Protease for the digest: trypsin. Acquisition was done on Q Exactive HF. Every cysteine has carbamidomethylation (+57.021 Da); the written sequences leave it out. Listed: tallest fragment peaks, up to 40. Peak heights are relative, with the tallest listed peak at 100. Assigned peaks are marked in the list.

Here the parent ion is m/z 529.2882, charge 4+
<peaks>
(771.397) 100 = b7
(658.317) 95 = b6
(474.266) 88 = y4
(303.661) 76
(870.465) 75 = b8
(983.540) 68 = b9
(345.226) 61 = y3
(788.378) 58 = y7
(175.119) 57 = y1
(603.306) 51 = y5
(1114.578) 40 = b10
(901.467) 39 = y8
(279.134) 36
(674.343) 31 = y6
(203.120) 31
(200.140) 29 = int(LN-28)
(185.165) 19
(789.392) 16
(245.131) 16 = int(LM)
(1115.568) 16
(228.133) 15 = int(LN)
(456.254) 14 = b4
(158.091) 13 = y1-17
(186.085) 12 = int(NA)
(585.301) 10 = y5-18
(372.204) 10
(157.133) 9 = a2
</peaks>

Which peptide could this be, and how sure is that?
1) AIDRSDIVLMVLNAEEGIR (0.99)

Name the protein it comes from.
GTPase Der (der, Q8DS90), residues 254 to 272.

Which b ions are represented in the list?
b4, b6, b7, b8, b9 and b10.